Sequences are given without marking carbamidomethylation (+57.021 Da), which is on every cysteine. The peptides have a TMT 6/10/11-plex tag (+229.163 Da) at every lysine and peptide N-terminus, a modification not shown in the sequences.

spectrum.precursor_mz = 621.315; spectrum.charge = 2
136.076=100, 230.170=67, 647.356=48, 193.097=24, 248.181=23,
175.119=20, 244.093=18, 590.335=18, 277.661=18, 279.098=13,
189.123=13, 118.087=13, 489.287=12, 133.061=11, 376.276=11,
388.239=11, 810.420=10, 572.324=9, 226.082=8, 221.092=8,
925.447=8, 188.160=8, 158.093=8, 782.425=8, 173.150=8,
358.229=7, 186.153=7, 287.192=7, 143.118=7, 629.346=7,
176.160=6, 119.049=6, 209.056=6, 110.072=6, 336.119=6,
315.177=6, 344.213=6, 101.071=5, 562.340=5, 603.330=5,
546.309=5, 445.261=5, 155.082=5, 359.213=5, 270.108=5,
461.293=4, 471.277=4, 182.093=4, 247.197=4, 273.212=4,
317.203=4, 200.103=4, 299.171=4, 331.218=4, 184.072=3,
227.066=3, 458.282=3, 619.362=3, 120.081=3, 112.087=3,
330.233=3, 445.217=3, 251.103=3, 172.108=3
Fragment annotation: y1 +V 118.087, y2 +A 189.123, b1 +G 287.192, b2 +T 388.239, b3 +T 489.287, b4 +T 590.335, b5 +G 647.356, b6 +Y 810.420, b7 +D 925.447, y3-H2O 299.171, b3-H2O 471.277, b4-H2O 572.324, b5-H2O 629.346, a3 461.293, a4 562.340, a5 619.362, a6 782.425, internal GYD 336.119, Q immonium 101.071, Y immonium 136.076, intact tag 230.170
Likeliest peptide: GTTTGYDQAV
Probability: 99%
PTMs: only the fixed ones; Calculated monoisotopic mass: 1240.6138 Da; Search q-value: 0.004; Source protein: Oxygen-evolving enhancer protein 1 of photosystem II (PSBO_2, R1D369); Neutral mass: 1240.615 Da; Cleavage: one end was not made by the enzyme

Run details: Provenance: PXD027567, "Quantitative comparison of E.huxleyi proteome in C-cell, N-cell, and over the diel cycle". Sample from Emiliania huxleyi. Protein digestion was performed with trypsin. For these measurements the instrument was Q Exactive HF and fragmentation was done by HCD.